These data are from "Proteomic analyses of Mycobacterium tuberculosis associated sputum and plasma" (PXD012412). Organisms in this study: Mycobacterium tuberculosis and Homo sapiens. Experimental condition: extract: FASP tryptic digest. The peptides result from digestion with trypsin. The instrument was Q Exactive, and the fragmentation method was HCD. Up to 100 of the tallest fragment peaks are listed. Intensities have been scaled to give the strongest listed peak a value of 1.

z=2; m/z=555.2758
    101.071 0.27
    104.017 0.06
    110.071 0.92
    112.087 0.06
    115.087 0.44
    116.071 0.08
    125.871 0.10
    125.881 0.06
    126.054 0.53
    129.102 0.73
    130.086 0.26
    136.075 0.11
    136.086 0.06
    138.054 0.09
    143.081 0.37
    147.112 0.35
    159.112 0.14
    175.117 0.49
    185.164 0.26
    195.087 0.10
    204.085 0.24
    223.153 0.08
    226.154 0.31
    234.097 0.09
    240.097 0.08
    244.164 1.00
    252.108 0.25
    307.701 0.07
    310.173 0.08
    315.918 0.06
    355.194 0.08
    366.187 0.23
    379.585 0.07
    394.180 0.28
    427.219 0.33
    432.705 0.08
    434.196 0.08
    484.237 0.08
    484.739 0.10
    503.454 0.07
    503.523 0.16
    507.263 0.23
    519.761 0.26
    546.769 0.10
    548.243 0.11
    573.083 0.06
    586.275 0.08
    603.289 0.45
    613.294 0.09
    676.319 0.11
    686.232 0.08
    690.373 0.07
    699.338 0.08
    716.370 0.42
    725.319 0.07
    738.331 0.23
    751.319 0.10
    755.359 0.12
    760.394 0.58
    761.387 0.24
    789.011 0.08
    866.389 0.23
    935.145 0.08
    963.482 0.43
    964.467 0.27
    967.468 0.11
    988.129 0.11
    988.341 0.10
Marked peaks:
101.071  Imm-Q
110.071  Imm-H
115.087  a2
129.102  y1-H2O
130.086  y1-NH3
143.081  b2
147.112  y1
195.087  GH internal
226.154  y2-H2O
244.164  y2
252.108  GGH internal
355.194  y3-NH3
366.187  a5
394.180  b5
427.219  y7 2+
484.237  y9 2+
484.739  y9 2+ iso1
507.263  b6
519.761  y10 2+
546.769  precursor-NH3 2+
603.289  y5
716.370  y6
738.331  b8
866.389  b9
967.468  y9
Peptide: AAGGHLCQQPK
Confidence in the match: 99%
Modified residues: none; Calculated monoisotopic mass: 1108.5448 Da; Explained intensity: 57%; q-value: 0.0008; Species: Homo sapiens; Neutral mass: 1108.537 Da